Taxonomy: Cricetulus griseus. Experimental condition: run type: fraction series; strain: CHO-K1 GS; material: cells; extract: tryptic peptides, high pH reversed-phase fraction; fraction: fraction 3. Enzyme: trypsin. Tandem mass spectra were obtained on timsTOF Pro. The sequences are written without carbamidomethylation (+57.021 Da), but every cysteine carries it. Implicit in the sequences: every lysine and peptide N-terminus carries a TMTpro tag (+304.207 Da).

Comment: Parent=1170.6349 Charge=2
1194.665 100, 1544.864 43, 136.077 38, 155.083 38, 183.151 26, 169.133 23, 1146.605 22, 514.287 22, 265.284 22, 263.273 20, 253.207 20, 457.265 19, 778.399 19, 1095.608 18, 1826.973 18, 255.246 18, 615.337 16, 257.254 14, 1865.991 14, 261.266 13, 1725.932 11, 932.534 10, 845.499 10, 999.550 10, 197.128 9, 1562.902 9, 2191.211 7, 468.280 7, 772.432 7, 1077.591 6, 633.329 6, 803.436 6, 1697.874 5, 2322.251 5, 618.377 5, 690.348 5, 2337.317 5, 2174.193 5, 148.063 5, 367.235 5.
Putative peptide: LAELNSYVPVTAYTGPLVE
Assignment confidence: secure, 99%
PTMs: only the fixed ones
Theoretical neutral mass: 2339.2585 Da
Precursor mass error: -1.4 ppm
Intensity explained: 68%
Backbone bonds with an ion: 10 of 18
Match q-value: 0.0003
Observed mass: 2339.255 Da
Peptide ends: one end was not made by the enzyme
Assigned peaks:
148.063	y1
457.265	y4
514.287	y5
615.337	y6
778.399	y7
1146.605	y11
618.377	b3
845.499	b5
932.534	b6
1095.608	b7
1194.665	b8
1725.932	b13
1826.973	b14
1077.591	b7-H2O
1544.864	b12-H2O
1865.991	b15-H2O
155.083	internal-GP
169.133	internal-VP-CO
197.128	internal-VP
367.235	internal-GPLV
136.077	Y immonium